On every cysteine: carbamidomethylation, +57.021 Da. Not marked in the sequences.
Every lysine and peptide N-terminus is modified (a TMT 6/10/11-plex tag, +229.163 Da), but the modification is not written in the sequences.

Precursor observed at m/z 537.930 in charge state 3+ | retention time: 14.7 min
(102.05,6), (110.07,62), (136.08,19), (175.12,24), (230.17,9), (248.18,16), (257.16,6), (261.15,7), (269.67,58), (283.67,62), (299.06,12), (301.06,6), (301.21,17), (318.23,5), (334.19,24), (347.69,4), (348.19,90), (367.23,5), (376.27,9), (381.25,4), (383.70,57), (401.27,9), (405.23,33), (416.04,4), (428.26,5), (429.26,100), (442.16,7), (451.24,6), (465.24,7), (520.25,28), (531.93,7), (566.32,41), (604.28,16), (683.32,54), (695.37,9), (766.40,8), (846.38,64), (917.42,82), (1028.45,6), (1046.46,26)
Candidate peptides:
1. AQHEAYYDMVR | 99%
PTMs: only the fixed ones
Elemental formula: C68[13C]4H107N18[15N]O21S
Calculated mass: 1610.7714 Da
Intensity explained: 84%
Bond coverage: 9 of 10
Protein match: Uncharacterized protein (CTHT_0003820, G0RZQ7)
Location: 386-396
Neutral mass: 1610.768 Da
Order not fixed by the main ion series: M9-V10
Fragment ions:
(102.05,6) "imm. E", (110.07,62) "imm. H", (136.08,19) "imm. Y", (175.12,24) "y1", (230.17,9) "whole tag", (248.18,16) "none", (257.16,6) "y2-NH3", (261.15,7) "none", (269.67,58) "none", (283.67,62) "b3++", (299.06,12) "none", (301.06,6) "none", (301.21,17) "b1", (318.23,5) "none", (334.19,24) "none", (347.69,4) "none", (348.19,90) "b4++", (367.23,5) "none", (376.27,9) "none", (381.25,4) "none", (383.70,57) "b5++", (401.27,9) "a2", (405.23,33) "y3", (416.04,4) "none", (428.26,5) "none", (429.26,100) "b2", (442.16,7) "int(YYD)", (451.24,6) "none", (465.24,7) "b6++", (520.25,28) "y4", (531.93,7) "precursor-H2O+++", (566.32,41) "b3", (604.28,16) "b8++", (683.32,54) "y5", (695.37,9) "b4", (766.40,8) "b5", (846.38,64) "y6", (917.42,82) "y7", (1028.45,6) "y8-H2O", (1046.46,26) "y8"

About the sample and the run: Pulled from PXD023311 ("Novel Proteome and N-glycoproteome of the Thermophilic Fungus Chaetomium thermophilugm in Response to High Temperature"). Sample: Thermochaetoides thermophila. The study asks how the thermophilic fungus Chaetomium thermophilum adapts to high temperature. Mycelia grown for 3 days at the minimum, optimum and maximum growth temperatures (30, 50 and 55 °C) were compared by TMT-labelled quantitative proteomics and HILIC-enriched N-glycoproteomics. Experimental condition: strain: CGMCC 3.17990; material: mycelium; medium: CCM medium; time: 3 days growth; temperature: 30, 50 and 55 °C mixed in one TMT set; fraction: 12. Digestion of the proteins employed trypsin. Acquired on Q Exactive Plus with HCD.